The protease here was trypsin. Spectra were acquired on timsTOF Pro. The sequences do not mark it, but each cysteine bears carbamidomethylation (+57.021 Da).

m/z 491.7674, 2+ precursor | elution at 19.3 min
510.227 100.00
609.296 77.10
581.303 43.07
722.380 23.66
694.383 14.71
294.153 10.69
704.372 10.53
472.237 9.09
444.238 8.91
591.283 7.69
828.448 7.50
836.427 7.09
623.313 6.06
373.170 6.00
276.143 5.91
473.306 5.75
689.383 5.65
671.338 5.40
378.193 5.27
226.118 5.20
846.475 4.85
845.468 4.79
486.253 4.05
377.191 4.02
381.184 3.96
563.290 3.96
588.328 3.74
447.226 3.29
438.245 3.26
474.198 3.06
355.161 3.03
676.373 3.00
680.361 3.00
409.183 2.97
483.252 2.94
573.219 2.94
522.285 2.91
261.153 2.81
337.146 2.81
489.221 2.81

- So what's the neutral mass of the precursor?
  With 1.00728 as the proton mass, (m/z − 1.00728) × 2 = 981.520 Da.

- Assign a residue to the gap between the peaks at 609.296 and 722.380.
  The step is 113.084; leucine or isoleucine (L/I) has residue mass 113.084 and matches it.

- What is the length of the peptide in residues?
  The peptide has 9 residues.

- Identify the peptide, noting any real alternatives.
  1) HGVTDVLNK: 0.99

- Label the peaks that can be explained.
  - 261.153: y2+ +NK
- 473.306: y4+ +VL
- 588.328: y5+ +D
- 689.383: y6+ +T
- 845.468: y8+ +GV
- 294.153: b3+ +HGV
- 510.227: b5+ +TD
- 609.296: b6+ +V
- 722.380: b7+ +L
- 836.427: b8+ +N
- 828.448: y8-NH3+
- 276.143: b3-H2O+
- 377.191: b4-H2O+
- 591.283: b6-H2O+
- 704.372: b7-H2O+
- 581.303: a6+
- 694.383: a7+
- 483.252: parent-NH3++
- 373.170: internal-GVTD
- 846.475: y8+ M+1